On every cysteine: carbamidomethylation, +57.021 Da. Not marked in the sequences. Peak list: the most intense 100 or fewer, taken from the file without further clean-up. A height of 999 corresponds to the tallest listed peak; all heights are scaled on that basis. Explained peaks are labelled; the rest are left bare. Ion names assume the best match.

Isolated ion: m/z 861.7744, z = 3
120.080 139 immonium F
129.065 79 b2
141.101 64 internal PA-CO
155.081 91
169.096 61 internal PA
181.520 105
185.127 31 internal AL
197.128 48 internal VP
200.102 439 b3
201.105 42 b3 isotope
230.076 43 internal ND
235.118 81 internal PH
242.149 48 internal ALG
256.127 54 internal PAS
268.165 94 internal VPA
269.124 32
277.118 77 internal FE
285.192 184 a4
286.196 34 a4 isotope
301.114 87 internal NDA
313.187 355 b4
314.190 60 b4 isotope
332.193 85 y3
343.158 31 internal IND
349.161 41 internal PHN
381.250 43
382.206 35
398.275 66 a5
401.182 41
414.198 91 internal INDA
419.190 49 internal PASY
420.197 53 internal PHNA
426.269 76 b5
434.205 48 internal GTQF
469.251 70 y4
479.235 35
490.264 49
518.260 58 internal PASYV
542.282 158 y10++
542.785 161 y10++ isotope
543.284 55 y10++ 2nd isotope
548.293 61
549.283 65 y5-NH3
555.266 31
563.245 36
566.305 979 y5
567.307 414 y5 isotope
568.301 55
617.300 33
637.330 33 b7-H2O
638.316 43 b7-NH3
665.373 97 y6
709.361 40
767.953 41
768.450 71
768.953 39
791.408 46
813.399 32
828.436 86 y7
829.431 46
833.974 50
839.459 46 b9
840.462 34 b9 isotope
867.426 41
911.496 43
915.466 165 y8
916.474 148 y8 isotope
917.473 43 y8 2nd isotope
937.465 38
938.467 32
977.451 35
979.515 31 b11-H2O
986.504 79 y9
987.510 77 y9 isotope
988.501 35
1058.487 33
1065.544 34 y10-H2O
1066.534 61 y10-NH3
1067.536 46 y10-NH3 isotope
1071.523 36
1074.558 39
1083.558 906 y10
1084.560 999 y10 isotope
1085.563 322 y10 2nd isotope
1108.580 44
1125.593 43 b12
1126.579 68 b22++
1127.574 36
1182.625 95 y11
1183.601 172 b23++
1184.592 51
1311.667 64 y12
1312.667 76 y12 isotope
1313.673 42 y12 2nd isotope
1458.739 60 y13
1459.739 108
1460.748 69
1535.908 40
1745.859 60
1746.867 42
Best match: GAALINDALGTQFEVPASYVPHNAK
Conf.: high, 90%
Also possible: none close
Formula: C116H179N31O36 | Backbone bonds with an ion: 17 of 24 | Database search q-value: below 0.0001 | Precursor neutral mass: 2582.301 Da | Order taken from the database: G1-A2, N6-L9, G10-Q12, A24-K25

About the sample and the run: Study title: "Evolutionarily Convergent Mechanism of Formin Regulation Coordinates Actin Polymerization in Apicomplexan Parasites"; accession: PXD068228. In terms of species, the sample is from Toxoplasma gondii ME49. Experimental condition: strain: ME49; extract: in-gel tryptic digest. The proteins had been digested by trypsin. Spectra from Orbitrap Eclipse.